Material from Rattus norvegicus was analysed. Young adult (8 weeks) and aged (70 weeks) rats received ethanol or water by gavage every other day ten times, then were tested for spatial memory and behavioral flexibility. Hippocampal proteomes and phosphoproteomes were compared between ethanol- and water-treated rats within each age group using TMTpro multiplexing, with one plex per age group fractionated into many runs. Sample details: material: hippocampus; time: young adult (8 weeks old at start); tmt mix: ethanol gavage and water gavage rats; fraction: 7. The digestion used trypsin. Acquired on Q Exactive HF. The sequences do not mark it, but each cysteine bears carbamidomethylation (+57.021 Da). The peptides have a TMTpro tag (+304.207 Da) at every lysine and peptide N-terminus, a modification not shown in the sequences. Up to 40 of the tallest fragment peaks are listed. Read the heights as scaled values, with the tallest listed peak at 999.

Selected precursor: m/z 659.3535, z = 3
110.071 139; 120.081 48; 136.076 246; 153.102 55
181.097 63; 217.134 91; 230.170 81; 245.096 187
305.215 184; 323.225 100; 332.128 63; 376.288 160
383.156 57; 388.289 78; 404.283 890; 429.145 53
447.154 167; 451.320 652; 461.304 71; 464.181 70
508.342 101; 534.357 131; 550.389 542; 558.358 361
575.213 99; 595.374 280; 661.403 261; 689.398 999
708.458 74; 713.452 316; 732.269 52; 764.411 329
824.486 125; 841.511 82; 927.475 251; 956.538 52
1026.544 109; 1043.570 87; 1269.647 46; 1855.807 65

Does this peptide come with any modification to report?
Yes, this peptide has oxidation on M6.

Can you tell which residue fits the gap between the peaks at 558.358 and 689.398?
Measured gap 131.040 versus residue mass 131.040: a match to methionine (M).

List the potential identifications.
VPGMPM(ox)SDQYVK (0.99)

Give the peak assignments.
451.320: y(1), 550.389: y(2), 713.452: y(3), 841.511: y(4), 956.538: y(5), 1043.570: y(6), 404.283: b(1), 558.358: b(3), 689.398: b(4), 824.486: y(4)-NH3, 1026.544: y(6)-NH3, 1269.647: y(8)-H2O, 376.288: a(1), 661.403: a(4), 245.096: int PM(ox), 332.128: int PM(ox)S, 447.154: int PM(ox)SD, 575.213: int PM(ox)SDQ, 136.076: imm. Y, 305.215: tag ion

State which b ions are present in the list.
b1, b3 and b4.

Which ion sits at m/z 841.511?
The ion y(4) accounts for m/z 841.511: the last 4 residues (QYVK), charge 1+.

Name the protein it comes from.
AP-3 complex subunit delta-1 (Ap3d1, F7F0K5), residues 715 to 726.

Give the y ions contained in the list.
y1, y2, y3, y4, y5 and y6.